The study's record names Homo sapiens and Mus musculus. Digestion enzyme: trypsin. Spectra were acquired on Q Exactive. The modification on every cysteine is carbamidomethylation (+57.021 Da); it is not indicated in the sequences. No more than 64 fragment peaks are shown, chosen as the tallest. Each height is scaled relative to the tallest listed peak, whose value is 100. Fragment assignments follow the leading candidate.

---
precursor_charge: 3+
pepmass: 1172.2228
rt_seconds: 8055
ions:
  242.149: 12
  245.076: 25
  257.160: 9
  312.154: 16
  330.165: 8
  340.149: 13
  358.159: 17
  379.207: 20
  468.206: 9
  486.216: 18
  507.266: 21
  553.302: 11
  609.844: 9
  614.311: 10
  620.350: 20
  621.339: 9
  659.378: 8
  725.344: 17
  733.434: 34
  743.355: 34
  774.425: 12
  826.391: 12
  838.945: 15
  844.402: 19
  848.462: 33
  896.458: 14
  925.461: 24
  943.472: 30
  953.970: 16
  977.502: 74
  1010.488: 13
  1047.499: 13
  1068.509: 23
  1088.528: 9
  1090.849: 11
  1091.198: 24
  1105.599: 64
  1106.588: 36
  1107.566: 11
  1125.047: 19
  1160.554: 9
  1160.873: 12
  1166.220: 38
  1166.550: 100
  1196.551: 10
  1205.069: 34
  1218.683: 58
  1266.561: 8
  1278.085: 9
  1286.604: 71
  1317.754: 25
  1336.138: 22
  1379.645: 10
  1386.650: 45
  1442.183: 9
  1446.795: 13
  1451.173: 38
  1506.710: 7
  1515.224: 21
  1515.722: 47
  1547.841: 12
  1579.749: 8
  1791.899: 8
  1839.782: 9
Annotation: 1166.550 = precursor-NH3+++, 977.502 = y8, 1286.604 = y21++, 1105.599 = y9, 1218.683 = y10, 1515.722 = y25++ isotope, 1386.650 = y23++, 1451.173 = y24++, 1166.220 = precursor-H2O+++, 1205.069 = y20++, 743.355 = b6, 733.434 = y6, 848.462 = y7, 943.472 = b8, 245.076 = b2, 1317.754 = y11, 925.461 = b8-H2O, 1068.509 = y18++, 1336.138 = y22++, 507.266 = y4, 1515.224 = y25++, 379.207 = y3, 620.350 = y5, 844.402 = b7, 1125.047 = y19++, 486.216 = b4, 358.159 = b3, 725.344 = b6-H2O, 953.970 = y16++, 838.945 = y14++, 896.458 = y15++, 340.149 = b3-H2O, 1446.795 = y12, 242.149 = internal IQ, 826.391 = b7-H2O, 774.425 = y13++, 1547.841 = y13, 553.302 = y9++, 1379.645 = b11, 614.311 = b5, 1088.528 = b9-H2O, 468.206 = b4-H2O, 609.844 = y10++, 257.160 = internal QK, 1278.085 = y21-NH3++, 1266.561 = b10, 330.165 = a3, 659.378 = y11++, 1791.899 = y15, 1506.710 = y25-NH3++
Candidate: EDIQKETVYCLNDDDETEVLKEDIIQGFR
Match confidence: confident, 99%
Modifications: only the fixed ones | Chemical formula: C150H236N38O57S | Calculated mass: 3513.6457 Da | Share of listed intensity explained: 87% | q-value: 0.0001 | Residues the ladder does not order: E1-D2, N12-D13, G27-R29